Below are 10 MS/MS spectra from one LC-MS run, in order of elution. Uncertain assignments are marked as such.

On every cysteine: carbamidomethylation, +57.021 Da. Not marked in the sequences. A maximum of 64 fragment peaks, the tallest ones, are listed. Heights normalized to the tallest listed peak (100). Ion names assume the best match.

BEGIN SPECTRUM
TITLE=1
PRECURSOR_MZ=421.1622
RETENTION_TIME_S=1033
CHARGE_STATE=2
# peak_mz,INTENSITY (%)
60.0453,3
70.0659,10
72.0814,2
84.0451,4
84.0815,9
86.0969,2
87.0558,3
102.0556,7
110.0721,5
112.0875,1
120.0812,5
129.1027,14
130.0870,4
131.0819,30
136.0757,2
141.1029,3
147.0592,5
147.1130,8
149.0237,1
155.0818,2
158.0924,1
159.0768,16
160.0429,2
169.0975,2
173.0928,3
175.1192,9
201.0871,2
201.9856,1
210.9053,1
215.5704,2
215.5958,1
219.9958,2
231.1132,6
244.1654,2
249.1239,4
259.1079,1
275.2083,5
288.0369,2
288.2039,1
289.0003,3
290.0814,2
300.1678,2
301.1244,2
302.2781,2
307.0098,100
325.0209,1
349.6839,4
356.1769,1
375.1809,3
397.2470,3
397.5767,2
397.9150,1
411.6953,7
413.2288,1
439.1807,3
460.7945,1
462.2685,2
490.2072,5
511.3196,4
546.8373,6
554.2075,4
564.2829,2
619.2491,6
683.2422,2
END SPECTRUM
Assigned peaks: -
Best hit: unknown

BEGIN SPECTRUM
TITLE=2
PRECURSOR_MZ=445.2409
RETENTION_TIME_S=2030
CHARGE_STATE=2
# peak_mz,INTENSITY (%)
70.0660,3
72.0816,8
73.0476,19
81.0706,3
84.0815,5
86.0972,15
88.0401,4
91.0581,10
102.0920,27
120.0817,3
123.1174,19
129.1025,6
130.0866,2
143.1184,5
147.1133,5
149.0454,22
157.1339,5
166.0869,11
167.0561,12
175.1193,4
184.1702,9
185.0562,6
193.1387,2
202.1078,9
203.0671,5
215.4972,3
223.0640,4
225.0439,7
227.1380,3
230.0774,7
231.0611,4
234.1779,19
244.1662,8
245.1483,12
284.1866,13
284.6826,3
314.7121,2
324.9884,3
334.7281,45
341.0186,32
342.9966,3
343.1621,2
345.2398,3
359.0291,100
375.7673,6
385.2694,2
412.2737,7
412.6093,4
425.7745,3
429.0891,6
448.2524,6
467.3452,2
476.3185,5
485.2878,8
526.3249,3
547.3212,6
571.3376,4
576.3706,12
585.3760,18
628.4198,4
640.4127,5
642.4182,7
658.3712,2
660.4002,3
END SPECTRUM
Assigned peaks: 175.1193: y1 +R; 448.2524: y4 +SSV; 547.3212: y5 +V; 660.4002: y6 +L; 230.0774: b2 +ND; 343.1621: b3 +L; 72.0816: imm(V); 86.0972: imm(L/I); 88.0401: imm(D)
Best hit: NDLVSSVR [about even]

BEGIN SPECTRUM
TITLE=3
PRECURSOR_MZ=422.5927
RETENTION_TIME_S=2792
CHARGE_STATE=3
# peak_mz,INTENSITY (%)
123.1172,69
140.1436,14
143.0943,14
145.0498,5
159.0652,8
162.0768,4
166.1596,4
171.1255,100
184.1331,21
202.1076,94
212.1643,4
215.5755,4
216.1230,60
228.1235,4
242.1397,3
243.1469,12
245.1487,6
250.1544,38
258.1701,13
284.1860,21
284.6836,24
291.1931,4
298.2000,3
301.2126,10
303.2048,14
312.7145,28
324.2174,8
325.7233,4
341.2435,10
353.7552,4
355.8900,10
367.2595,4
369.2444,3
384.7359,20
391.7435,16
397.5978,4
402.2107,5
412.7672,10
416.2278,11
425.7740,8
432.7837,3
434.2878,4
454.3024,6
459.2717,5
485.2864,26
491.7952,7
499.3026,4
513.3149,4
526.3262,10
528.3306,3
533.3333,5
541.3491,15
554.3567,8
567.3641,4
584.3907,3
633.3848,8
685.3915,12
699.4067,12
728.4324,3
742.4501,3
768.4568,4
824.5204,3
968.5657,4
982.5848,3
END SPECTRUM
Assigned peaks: -
Best hit: no confident match

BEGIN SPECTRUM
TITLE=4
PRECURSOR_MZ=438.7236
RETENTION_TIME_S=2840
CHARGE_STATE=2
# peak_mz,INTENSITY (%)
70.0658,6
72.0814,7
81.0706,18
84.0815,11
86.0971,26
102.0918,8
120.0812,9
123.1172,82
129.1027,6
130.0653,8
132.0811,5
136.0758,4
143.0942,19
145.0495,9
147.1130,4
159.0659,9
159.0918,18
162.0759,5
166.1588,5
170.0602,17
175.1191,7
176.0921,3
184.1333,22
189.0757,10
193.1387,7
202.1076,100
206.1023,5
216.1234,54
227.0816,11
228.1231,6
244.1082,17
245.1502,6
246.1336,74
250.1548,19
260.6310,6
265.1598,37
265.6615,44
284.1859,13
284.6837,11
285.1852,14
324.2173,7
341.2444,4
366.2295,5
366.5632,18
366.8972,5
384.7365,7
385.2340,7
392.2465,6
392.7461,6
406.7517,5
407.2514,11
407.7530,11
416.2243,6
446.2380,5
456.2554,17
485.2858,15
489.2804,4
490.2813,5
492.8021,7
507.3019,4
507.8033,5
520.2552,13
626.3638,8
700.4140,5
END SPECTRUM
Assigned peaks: 175.1191: y1 +R; 520.2552: y4 +PTM(ox); 260.6310: y4++; 244.1082: b2 +WG; 456.2554: y4-CH4SO; 626.3638: y6-CH4SO; 70.0658: imm(P); 86.0971: imm(L/I); 159.0918: imm(W)
Best hit: WGLPTM(ox)R [less likely]

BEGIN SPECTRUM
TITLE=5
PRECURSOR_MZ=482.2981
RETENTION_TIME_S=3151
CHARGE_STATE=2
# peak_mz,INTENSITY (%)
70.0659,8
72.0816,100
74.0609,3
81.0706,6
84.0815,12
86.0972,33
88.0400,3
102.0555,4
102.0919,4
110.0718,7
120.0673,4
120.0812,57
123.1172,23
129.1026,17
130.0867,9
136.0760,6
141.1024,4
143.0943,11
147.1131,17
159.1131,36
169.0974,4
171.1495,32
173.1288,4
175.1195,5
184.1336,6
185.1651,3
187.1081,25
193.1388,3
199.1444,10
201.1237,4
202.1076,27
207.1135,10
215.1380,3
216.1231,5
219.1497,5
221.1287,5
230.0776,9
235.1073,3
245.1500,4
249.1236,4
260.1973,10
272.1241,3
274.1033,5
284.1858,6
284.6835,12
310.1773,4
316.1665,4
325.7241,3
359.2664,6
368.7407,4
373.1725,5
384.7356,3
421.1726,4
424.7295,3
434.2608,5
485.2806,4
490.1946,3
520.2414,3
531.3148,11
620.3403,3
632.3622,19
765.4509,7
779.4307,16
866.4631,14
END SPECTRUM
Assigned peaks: 147.1131: y1 +K; 310.1773: y2 +Y; 765.4509: y7; 199.1444: b2 +VV; 129.1026: y1-H2O; 130.0867: y1-NH3; 171.1495: a2; 72.0816: imm(V); 74.0609: imm(T); 84.0815: imm(K-NH3); 86.0972: imm(L/I); 136.0760: imm(Y)
Best hit: VVAGLTLYK [less likely]
Probably co-isolated: VSFTGDVLK, charge 2, m/z 483.27; its peaks: 187.1081: b2; 260.1973: y2; 359.2664: y3; 531.3148: y5; 632.3622: y6; 779.4307: y7; 866.4631: y8

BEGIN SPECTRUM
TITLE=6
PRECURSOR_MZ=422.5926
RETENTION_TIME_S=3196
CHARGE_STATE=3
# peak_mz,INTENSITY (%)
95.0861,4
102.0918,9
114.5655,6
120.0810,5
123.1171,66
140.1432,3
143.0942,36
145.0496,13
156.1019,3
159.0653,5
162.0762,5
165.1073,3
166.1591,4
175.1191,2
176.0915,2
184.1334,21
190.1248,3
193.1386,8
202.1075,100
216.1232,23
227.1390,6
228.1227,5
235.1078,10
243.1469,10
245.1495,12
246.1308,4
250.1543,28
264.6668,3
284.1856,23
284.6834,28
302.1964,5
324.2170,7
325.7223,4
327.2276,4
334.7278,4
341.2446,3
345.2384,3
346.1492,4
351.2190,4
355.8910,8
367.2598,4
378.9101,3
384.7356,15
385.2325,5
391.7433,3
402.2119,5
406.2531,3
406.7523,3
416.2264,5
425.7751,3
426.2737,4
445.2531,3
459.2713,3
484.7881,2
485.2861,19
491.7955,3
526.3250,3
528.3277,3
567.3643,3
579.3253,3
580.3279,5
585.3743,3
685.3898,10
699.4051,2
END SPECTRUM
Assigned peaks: -
Best hit: none found

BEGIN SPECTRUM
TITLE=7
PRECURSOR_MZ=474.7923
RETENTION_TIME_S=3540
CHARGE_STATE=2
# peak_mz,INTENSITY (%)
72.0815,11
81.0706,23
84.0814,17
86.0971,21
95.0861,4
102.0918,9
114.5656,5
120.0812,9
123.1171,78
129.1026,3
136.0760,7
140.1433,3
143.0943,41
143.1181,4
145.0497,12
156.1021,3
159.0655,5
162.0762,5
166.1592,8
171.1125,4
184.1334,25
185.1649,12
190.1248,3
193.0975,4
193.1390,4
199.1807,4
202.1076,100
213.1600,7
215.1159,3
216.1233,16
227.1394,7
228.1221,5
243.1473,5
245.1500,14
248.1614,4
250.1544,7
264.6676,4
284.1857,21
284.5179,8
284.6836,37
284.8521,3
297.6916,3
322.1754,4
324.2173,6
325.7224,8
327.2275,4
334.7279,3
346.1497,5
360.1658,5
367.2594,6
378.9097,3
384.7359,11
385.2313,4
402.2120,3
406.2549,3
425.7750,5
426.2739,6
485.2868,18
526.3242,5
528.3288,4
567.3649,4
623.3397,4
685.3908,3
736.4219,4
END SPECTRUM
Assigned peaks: -
Best hit: no peptide assigned

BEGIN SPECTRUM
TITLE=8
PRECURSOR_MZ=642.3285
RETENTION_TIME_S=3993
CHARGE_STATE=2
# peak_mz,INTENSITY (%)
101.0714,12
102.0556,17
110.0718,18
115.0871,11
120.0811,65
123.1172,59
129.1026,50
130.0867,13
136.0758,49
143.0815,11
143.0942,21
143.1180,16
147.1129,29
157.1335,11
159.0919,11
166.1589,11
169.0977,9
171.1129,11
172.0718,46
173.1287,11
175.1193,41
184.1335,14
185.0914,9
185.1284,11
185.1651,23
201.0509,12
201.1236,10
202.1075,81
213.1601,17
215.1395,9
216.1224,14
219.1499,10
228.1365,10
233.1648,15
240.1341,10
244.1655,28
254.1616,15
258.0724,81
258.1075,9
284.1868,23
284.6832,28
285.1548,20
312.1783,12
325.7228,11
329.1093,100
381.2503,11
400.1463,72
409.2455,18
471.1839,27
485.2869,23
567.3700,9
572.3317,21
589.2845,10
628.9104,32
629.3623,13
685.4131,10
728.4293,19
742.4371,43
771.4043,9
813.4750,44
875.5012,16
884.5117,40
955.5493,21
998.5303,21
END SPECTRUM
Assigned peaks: -
Best hit: unassigned

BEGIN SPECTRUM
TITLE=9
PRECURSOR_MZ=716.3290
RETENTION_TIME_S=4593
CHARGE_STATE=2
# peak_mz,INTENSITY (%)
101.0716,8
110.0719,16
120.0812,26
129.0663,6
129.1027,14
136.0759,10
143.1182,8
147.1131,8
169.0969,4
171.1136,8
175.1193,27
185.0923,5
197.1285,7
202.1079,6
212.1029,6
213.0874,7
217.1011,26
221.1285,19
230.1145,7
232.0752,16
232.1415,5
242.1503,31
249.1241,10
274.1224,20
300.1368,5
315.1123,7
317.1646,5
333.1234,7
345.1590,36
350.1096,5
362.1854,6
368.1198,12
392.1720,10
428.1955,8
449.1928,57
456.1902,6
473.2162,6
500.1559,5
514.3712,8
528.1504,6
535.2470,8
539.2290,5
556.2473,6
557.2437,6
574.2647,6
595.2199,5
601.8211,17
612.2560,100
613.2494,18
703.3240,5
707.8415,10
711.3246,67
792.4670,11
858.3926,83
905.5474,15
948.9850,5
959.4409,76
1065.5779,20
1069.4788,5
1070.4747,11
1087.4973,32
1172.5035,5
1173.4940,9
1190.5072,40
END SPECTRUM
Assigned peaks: -
Best hit: not identified
Part of the spectrum fits: DDHCLYDLLIR, charge 2, m/z 716.85; its peaks: 175.1193: y1; 368.1198: b3; 514.3712: y4; 528.1504: b4; 792.4670: y6; 905.5474: y7; 1065.5779: y8

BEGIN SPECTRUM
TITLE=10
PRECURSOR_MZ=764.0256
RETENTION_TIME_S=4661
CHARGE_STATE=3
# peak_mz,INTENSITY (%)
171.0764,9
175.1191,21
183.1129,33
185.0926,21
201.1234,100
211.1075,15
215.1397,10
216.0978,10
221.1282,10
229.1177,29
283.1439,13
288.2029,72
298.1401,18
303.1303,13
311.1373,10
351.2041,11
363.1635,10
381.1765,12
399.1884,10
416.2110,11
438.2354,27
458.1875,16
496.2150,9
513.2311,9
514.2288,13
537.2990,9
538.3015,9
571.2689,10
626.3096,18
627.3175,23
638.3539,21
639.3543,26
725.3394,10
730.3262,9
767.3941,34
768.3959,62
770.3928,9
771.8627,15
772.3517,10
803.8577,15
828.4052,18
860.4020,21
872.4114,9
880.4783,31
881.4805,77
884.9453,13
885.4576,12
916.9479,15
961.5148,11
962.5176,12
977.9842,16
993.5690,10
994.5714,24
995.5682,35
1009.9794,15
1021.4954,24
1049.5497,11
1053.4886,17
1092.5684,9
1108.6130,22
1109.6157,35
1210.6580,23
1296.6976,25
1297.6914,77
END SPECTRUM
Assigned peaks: -
Best hit: not identified

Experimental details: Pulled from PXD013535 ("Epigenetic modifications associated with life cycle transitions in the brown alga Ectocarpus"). Taxon: Ectocarpus siliculosus. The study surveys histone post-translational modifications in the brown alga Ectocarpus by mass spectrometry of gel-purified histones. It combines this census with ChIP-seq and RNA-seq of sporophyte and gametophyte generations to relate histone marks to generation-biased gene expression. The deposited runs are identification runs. Conditions of this sample: strain: Ec32; material: histones from isolated nuclei; extract: acid-extracted histones, SDS-PAGE gel band, protease digest. Digest: trypsin. Instrument: Q Exactive HF-X; fragmentation: HCD.